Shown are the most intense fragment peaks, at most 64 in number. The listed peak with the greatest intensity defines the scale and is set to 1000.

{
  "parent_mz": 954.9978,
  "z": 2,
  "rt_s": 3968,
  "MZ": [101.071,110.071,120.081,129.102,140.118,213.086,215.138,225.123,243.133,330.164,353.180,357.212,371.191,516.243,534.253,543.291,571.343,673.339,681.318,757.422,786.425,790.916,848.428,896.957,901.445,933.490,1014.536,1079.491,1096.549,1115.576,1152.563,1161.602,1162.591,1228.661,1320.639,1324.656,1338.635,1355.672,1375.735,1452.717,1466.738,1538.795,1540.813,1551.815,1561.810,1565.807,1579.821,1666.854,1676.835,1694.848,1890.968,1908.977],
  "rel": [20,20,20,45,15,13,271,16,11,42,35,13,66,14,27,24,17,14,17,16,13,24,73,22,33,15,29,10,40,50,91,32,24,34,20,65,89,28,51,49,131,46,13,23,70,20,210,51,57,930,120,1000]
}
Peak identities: y2 +PV (215.14), y3 +D (330.16), y5 +KL (571.34), y6 +W (757.42), y9 +SRD (1115.58), y10 +I (1228.66), y11 +F (1375.74), y12 +Y (1538.80), y13 +Q (1666.85), b2 +EL (243.13), b3 +Q (371.19), b4 +Y (534.25), b5 +F (681.32), b9 (1152.56), b10 +W (1338.64), b11 +K (1466.74), b12 +L (1579.82), b13 +D (1694.85), b2-H2O (225.12), b3-H2O (353.18), b4-H2O (516.24), b10-H2O (1320.64), b12-H2O (1561.81), b13-H2O (1676.84), precursor (1908.98), int(DP) (213.09), int(KLD) (357.21), int(DWKL) (543.29), immonium Q (101.07), immonium F (120.08)
Likeliest peptide: ELQYFISRDWKLDPV
Chance of being right: 99%
Mods: none
Calculated monoisotopic mass: 1907.9781 Da
Precursor mass error: +1.5 ppm
Explained intensity: 83%
Backbone bonds with an ion: 10 of 14
From protein: Golgi apparatus protein 1 (GLG1, A0AAA9SE43)
Residues whose order the peaks leave open: E1-L2, S7-D9, P14-V15

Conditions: The sample comes from Bos taurus. Protease treatment was omitted before the peptides were measured.